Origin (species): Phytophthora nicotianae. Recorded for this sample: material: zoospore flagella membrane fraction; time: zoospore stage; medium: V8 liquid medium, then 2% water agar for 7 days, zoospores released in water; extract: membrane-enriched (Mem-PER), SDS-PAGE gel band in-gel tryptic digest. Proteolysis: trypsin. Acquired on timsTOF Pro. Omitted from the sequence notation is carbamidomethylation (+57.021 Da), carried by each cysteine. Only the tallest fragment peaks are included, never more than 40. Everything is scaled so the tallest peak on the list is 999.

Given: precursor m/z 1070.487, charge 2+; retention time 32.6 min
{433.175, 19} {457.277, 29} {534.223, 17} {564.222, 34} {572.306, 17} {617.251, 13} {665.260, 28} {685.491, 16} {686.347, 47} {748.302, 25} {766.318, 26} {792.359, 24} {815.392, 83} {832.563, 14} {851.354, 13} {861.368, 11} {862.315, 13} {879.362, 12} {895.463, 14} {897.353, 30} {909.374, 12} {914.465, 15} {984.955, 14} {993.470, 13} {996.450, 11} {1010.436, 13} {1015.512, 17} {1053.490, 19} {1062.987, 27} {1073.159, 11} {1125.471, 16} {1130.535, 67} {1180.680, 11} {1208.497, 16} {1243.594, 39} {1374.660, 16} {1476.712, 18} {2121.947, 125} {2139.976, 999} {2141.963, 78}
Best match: MTAEMTTMLDTVENDPNVK
Reliability: 99%
Other contenders: none
Modified residues: none
Molecular formula: C87H146N22O34S3
Calculated monoisotopic mass: 2138.9534 Da
Explained intensity: 75%
Backbone bonds with an ion: 12 of 18
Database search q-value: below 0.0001
Observed mass: 2138.959 Da
Order not fixed by the main ion series: M1-E4, P16-K19
Assigned peaks:
{433.175, 19}(b4) {457.277, 29}(y4) {534.223, 17}(n/a) {564.222, 34}(b5) {572.306, 17}(y5) {617.251, 13}(n/a) {665.260, 28}(b6) {685.491, 16}(n/a) {686.347, 47}(y6) {748.302, 25}(b7-H2O) {766.318, 26}(b7) {792.359, 24}(n/a) {815.392, 83}(y7) {832.563, 14}(n/a) {851.354, 13}(n/a) {861.368, 11}(n/a) {862.315, 13}(n/a) {879.362, 12}(n/a) {895.463, 14}(n/a) {897.353, 30}(b8) {909.374, 12}(n/a) {914.465, 15}(y8) {984.955, 14}(n/a) {993.470, 13}(n/a) {996.450, 11}(y18-NH3++) {1010.436, 13}(b9) {1015.512, 17}(y9) {1053.490, 19}(n/a) {1062.987, 27}(n/a) {1073.159, 11}(n/a) {1125.471, 16}(b10) {1130.535, 67}(y10) {1180.680, 11}(n/a) {1208.497, 16}(b11-H2O) {1243.594, 39}(n/a) {1374.660, 16}(y12) {1476.712, 18}(n/a) {2121.947, 125}(n/a) {2139.976, 999}(parent) {2141.963, 78}(n/a)